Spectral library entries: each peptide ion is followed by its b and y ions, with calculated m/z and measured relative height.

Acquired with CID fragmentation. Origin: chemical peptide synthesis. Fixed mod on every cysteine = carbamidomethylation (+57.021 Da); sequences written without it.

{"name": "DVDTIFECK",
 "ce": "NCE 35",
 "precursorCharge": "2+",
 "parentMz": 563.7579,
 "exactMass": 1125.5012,
 "peaks": {"215.103": [0.20, "b2"], "292.131": [0.01, "y4(2+)"], "307.143": [0.11, "y2"], "330.130": [0.09, "b3"], "348.673": [0.01, "y5(2+)"], "399.197": [0.01, "y6(2+)"], "431.177": [0.22, "b4"], "436.186": [0.20, "y3"], "456.710": [0.06, "y7(2+)"], "506.244": [0.02, "y8(2+)"], "544.261": [0.39, "b5"], "583.254": [1.00, "y4"], "691.330": [0.14, "b6"], "696.339": [0.27, "y5"], "797.386": [0.25, "y6"], "820.372": [0.07, "b7"], "912.413": [0.97, "y7"], "980.403": [0.05, "b8"], "1011.482": [0.01, "y8"]}}

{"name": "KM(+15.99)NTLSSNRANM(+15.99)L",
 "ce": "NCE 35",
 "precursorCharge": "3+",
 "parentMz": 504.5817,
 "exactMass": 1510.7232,
 "peaks": {"246.118": [0.01, "b4(2+)"], "276.138": [0.01, "b2"], "279.137": [0.08, "y2"], "302.660": [0.06, "b5(2+)"], "346.176": [0.03, "b6(2+)"], "367.684": [0.01, "y6(2+)"], "389.692": [0.01, "b7(2+)"], "390.181": [0.01, "b3"], "393.180": [0.06, "y3"], "411.200": [0.03, "y7(2+)"], "454.716": [0.06, "y8(2+)"], "464.217": [0.04, "y4"], "491.228": [0.05, "b4"], "524.764": [0.24, "b9(2+)"], "560.282": [0.20, "b10(2+)"], "604.312": [0.07, "b5"], "617.304": [0.17, "b11(2+)"], "620.318": [0.01, "y5"], "690.822": [1.00, "b12(2+)"], "691.344": [1.00, "b6"], "734.361": [0.02, "y6"], "778.376": [0.01, "b7"], "821.393": [0.02, "y7"], "892.419": [0.01, "b8"], "908.425": [0.05, "y8"], "1233.600": [0.01, "b11"]}}

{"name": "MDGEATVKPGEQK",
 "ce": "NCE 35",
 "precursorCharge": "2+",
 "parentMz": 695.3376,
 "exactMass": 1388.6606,
 "peaks": {"247.075": [0.04, "b2"], "275.171": [0.08, "y2"], "304.096": [0.04, "b3"], "393.229": [0.01, "y7(2+)"], "404.214": [0.02, "y3"], "433.139": [0.06, "b4"], "443.753": [0.01, "y8(2+)"], "461.235": [0.02, "y4"], "465.223": [0.01, "b9(2+)"], "493.734": [0.01, "b10(2+)"], "504.176": [0.04, "b5"], "558.255": [0.63, "b11(2+)"], "558.288": [0.63, "y5"], "605.224": [0.03, "b6"], "629.817": [0.04, "y12(2+)"], "686.383": [1.00, "y6"], "704.292": [0.06, "b7"], "785.452": [0.15, "y7"], "832.387": [0.03, "b8"], "886.499": [0.19, "y8"], "929.440": [0.01, "b9"], "957.536": [0.13, "y9"], "986.461": [0.01, "b10"], "1086.579": [0.01, "y10"], "1115.504": [0.05, "b11"], "1143.600": [0.01, "y11"], "1243.562": [0.01, "b12"], "1258.627": [0.01, "y12"]}}

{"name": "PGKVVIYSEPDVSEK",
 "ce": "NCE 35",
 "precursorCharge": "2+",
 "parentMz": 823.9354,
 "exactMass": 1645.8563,
 "peaks": {"276.155": [0.01, "y2"], "283.176": [0.15, "b3"], "363.187": [0.07, "y3"], "379.234": [0.01, "b7(2+)"], "382.245": [0.22, "b4"], "402.193": [0.01, "y7(2+)"], "462.256": [0.17, "y4"], "481.313": [0.26, "b5"], "487.271": [0.01, "b9(2+)"], "527.240": [0.01, "y9(2+)"], "577.283": [0.02, "y5"], "593.311": [0.02, "b11(2+)"], "594.397": [0.53, "b6"], "633.317": [0.01, "y11(2+)"], "674.336": [0.42, "y6"], "686.361": [0.01, "b13(2+)"], "746.898": [0.18, "y13(2+)"], "750.883": [0.12, "b14(2+)"], "757.461": [0.41, "b7"], "775.409": [0.07, "y14(2+)"], "803.378": [0.20, "y7"], "844.493": [0.16, "b8"], "890.410": [0.53, "y8"], "973.535": [0.32, "b9"], "1053.474": [1.00, "y9"], "1070.588": [0.01, "b10"], "1166.558": [0.75, "y10"], "1185.615": [0.19, "b11"], "1265.626": [0.53, "y11"], "1284.683": [0.14, "b12"], "1364.694": [0.19, "y12"], "1371.715": [0.03, "b13"], "1492.789": [0.01, "y13"], "1500.758": [0.05, "b14"]}}

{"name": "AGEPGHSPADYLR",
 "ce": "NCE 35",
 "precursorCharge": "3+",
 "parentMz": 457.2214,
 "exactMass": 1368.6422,
 "peaks": {"129.066": [0.01, "b2"], "175.119": [0.01, "y1"], "226.137": [0.01, "y3(2+)"], "258.108": [0.13, "b3"], "275.124": [0.01, "b6(2+)"], "283.650": [0.01, "y4(2+)"], "288.203": [0.02, "y2"], "318.640": [0.01, "b7(2+)"], "355.161": [0.01, "b4"], "367.167": [0.01, "b8(2+)"], "367.695": [0.03, "y6(2+)"], "402.685": [0.08, "b9(2+)"], "411.211": [0.02, "y7(2+)"], "412.183": [0.01, "b5"], "451.266": [0.11, "y3"], "460.199": [0.01, "b10(2+)"], "479.741": [0.02, "y8(2+)"], "508.251": [0.03, "y9(2+)"], "541.731": [0.01, "b11(2+)"], "549.242": [0.01, "b6"], "556.778": [1.00, "y10(2+)"], "566.293": [0.06, "y4"], "598.273": [0.01, "b12(2+)"], "621.299": [0.12, "y11(2+)"], "636.274": [0.01, "b7"], "637.330": [0.01, "y5"], "649.810": [0.17, "y12(2+)"], "733.326": [0.01, "b8"], "734.383": [0.02, "y6"], "804.363": [0.01, "b9"], "821.415": [0.01, "y7"], "919.390": [0.01, "b10"], "958.474": [0.01, "y8"], "1015.496": [0.01, "y9"], "1082.454": [0.01, "b11"]}}

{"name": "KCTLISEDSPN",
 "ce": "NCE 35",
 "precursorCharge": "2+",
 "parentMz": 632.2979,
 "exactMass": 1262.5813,
 "peaks": {"230.114": [0.46, "y2"], "289.133": [0.01, "b2"], "308.678": [0.01, "b5(2+)"], "317.146": [0.10, "y3"], "352.194": [0.01, "b6(2+)"], "390.181": [0.02, "b3"], "416.715": [0.01, "b7(2+)"], "432.173": [0.05, "y4"], "474.229": [0.01, "b8(2+)"], "503.265": [0.13, "b4"], "517.745": [0.05, "b9(2+)"], "561.215": [0.09, "y5"], "566.271": [0.10, "b10(2+)"], "616.349": [1.00, "b5"], "648.247": [0.67, "y6"], "703.381": [0.17, "b6"], "761.331": [0.15, "y7"], "832.423": [0.16, "b7"], "874.415": [0.04, "y8"], "947.450": [0.14, "b8"], "975.463": [0.03, "y9"], "1034.482": [0.77, "b9"], "1131.535": [0.01, "b10"], "1135.494": [0.01, "y10"]}}

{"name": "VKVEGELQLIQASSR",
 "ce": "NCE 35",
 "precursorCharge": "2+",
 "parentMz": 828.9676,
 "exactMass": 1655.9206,
 "peaks": {"262.151": [0.02, "y2"], "327.239": [0.10, "b3"], "349.183": [0.09, "y3"], "378.219": [0.01, "b7(2+)"], "420.220": [0.32, "y4"], "442.248": [0.02, "b8(2+)"], "456.282": [0.14, "b4"], "508.298": [0.02, "y9(2+)"], "513.303": [0.07, "b5"], "548.279": [0.75, "y5"], "555.332": [0.02, "b10(2+)"], "601.330": [0.03, "y11(2+)"], "619.361": [0.01, "b11(2+)"], "642.346": [0.23, "b6"], "661.363": [0.69, "y6"], "698.396": [0.05, "b13(2+)"], "715.386": [0.11, "y13(2+)"], "755.430": [0.34, "b7"], "774.447": [0.57, "y7"], "779.433": [0.40, "y14(2+)"], "883.488": [0.27, "b8"], "902.505": [0.63, "y8"], "996.572": [0.39, "b9"], "1015.589": [0.61, "y9"], "1109.656": [0.58, "b10"], "1144.632": [0.16, "y10"], "1201.654": [1.00, "y11"], "1237.715": [0.29, "b11"], "1308.752": [0.21, "b12"], "1330.696": [0.67, "y12"], "1395.784": [0.09, "b13"], "1429.765": [0.69, "y13"], "1482.816": [0.05, "b14"]}}

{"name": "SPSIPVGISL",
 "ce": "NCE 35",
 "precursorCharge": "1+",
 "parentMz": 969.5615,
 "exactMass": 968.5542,
 "peaks": {"272.124": [0.01, "b3"], "332.218": [0.01, "y3"], "385.208": [0.01, "b4"], "389.239": [0.01, "y4"], "482.261": [0.01, "b5"], "488.308": [0.01, "y5"], "581.329": [0.05, "b6"], "585.361": [1.00, "y6"], "638.351": [0.03, "b7"], "698.445": [0.06, "y7"], "751.435": [0.27, "b8"], "785.477": [0.01, "y8"], "838.467": [0.06, "b9"], "882.529": [0.01, "y9"]}}

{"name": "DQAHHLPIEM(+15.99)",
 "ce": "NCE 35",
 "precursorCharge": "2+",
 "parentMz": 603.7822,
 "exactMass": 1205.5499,
 "peaks": {"244.093": [0.04, "b2"], "295.096": [0.12, "y2"], "295.128": [0.12, "b5(2+)"], "315.130": [0.02, "b3"], "351.670": [0.01, "b6(2+)"], "400.196": [0.03, "b7(2+)"], "408.180": [0.03, "y3"], "446.721": [0.01, "y7(2+)"], "452.189": [0.05, "b4"], "456.738": [0.07, "b8(2+)"], "482.239": [0.04, "y8(2+)"], "505.233": [0.85, "y4"], "521.259": [0.45, "b9(2+)"], "546.269": [0.16, "y9(2+)"], "589.248": [0.14, "b5"], "618.317": [0.08, "y5"], "702.332": [1.00, "b6"], "755.376": [0.08, "y6"], "799.385": [0.05, "b7"], "892.435": [0.07, "y7"], "912.469": [0.49, "b8"], "963.472": [0.09, "y8"], "1041.511": [0.28, "b9"]}}